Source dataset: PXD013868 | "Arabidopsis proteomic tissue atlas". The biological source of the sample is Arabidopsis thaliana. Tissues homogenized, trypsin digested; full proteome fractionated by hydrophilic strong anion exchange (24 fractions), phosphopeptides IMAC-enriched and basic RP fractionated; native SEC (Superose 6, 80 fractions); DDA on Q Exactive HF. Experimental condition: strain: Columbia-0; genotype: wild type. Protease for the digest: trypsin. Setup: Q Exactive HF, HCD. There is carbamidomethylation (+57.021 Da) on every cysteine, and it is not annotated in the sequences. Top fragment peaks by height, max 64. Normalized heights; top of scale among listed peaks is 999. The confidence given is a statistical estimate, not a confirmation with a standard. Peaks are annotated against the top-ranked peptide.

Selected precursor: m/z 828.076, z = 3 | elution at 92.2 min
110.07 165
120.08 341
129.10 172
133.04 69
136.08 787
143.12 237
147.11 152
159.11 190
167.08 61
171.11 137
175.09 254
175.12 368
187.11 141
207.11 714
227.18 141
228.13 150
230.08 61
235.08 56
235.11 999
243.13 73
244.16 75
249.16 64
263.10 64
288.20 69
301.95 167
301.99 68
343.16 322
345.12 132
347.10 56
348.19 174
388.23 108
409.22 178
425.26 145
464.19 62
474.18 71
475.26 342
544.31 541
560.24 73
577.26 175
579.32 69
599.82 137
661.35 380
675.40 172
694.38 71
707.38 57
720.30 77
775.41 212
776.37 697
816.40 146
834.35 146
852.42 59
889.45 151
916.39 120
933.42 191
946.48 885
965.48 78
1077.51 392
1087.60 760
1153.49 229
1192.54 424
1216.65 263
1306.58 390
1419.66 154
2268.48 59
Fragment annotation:
- 175.12: y1
- 288.20: y2
- 425.26: y3
- 675.40: y5
- 1087.60: y9
- 544.31: y9++
- 1216.65: y10
- 775.41: y13++
- 345.12: b3
- 720.30: b6
- 834.35: b7
- 933.42: b8
- 1153.49: b10
- 599.82: y10-H2O++
- 474.18: b4-H2O
- 916.39: b8-NH3
- 133.04: a1
- 343.16: LDN internal
- 110.07: imm H
- 120.08: imm F
- 136.08: imm Y
Best match: CPSFLDNVYGIEPSEVHIHIR - firm
Modifications: only the fixed ones
Formula: C111H168N30O33S
Calculated monoisotopic mass: 2481.2111 Da
Share of listed intensity explained: 37%
Bonds covered: 11 of 20
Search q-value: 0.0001
Stretches of unproven order: C1-S3, F4-D6, Y9-G10, P13-V16, H17-I18
Probable second peptide in the scan: AYLNDMGIDWSNVR (2+), giving b2 235.11, b3 348.19, y3 388.23, y4 475.26, b5 577.26, y5 661.35, y6 776.37, y7 889.45, y8 946.48, y9 1077.51, y10 1192.54, y11 1306.58, y12 1419.66